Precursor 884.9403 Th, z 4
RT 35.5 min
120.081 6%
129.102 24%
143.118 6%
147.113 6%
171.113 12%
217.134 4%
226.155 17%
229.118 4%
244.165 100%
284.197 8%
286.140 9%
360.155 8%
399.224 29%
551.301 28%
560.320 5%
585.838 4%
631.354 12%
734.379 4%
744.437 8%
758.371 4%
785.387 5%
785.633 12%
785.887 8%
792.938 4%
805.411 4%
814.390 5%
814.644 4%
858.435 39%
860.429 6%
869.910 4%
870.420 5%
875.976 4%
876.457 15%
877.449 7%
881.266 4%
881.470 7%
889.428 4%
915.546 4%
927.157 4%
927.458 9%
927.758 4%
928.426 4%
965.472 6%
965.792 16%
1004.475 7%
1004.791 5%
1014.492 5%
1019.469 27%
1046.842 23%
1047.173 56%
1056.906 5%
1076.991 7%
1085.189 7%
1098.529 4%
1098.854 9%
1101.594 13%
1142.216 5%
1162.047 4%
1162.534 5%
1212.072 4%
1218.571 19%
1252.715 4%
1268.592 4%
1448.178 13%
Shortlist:
#1 LGLDPFDLSGETHRMHAMQLADPKAAEVFDPK: 0.90
Chemical formula: C156H242N42O48S2; Monoisotopic mass: 3535.7228 Da; Precursor mass error: +2.6 ppm; Intensity explained: 65%; Order not shown by the fragments: L1-G2, G10-D22, P23-A25, A26-D30
Fragment annotation: 244.165 [y2] | 1047.173 [y28+++ 13C] | 858.435 [y8-H2O] | 399.224 [b4] | 551.301 [y10++] | 129.102 [y1-H2O] | 1046.842 [y28+++] | 1218.571 [b22++] | 226.155 [y2-H2O] | 1101.594 [y10] | 171.113 [b2] | 1098.854 [b30+++ 13C] | 286.140 [int. GLD] | 284.197 [b3] | 360.155 [int. DPF] | 1085.189 [y29+++] | 147.113 [y1] | 965.472 [y26+++] | 860.429 [y23+++] | 143.118 [a2] | 120.081 [immonium F] | 1014.492 [y27+++] | 889.428 [y24+++] | 805.411 [y7] | 758.371 [b7] | 229.118 [int. LD] | 1098.529 [b30+++]

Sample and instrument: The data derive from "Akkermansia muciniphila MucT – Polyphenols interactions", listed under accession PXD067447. Material from Akkermansia muciniphila ATCC BAA-835 was analysed. Recorded for this sample: strain: MucT (ATCC BAA-835); material: cells; medium: basal medium; treatment: vehicle control; time: 21 h. The protein sample was treated with trypsin for digestion. Which instrument and fragmentation? Orbitrap Exploris 480 and HCD.